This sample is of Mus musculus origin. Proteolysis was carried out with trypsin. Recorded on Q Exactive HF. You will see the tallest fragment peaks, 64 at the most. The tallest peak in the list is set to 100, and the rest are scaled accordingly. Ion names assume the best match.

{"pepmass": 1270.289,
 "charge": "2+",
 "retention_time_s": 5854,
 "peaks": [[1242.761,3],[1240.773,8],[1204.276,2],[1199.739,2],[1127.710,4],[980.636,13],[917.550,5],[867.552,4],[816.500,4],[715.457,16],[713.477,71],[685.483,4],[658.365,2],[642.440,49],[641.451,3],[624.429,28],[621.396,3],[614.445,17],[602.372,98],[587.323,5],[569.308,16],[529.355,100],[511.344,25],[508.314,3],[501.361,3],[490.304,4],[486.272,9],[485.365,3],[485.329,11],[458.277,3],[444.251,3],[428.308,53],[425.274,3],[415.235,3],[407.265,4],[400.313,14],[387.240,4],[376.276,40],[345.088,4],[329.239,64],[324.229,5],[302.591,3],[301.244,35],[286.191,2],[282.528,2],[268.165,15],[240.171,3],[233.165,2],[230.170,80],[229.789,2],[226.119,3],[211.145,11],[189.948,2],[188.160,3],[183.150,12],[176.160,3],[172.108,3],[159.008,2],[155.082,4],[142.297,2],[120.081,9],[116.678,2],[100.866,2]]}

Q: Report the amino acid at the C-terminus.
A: K, that is, lysine.

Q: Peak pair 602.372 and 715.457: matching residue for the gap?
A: Observed 113.085, residue mass 113.084, matched to leucine or isoleucine (L/I).

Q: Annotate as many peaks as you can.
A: 376.276 is y1 +K[TMT6plex] | 602.372 is y3 +PE | 715.457 is y4 +L | 816.500 is y5 +T | 917.550 is y6 +T | 1240.773 is y9 +PLL | 329.239 is b1 +[TMT6plex]-V | 428.308 is b2 +V | 529.355 is b3 +T | 642.440 is b4 +I | 713.477 is b5 +A | 867.552 is b7 +PG | 980.636 is b8 +L | 1127.710 is b9 +F | 511.344 is b3-H2O | 624.429 is b4-H2O | 301.244 is a1 | 400.313 is a2 | 501.361 is a3 | 614.445 is a4 | 685.483 is a5 | 155.082 is PG internal | 183.150 is PL-CO internal | 211.145 is PL internal | 226.119 is APG internal | 268.165 is PGL internal | 324.229 is PLL internal | 415.235 is PGLF internal | 425.274 is TPLL internal | 486.272 is PGLFA internal | 587.323 is PGLFAT internal | 120.081 is Imm-F | 230.170 is tag ion

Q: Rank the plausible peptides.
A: [TMT6plex]-VVTIAPGLFATPLLTTLPEK[TMT6plex] (secure)

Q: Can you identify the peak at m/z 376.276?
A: Ion: y1. m/z: 376.276. Corresponds to the last residue (K), charge 1+.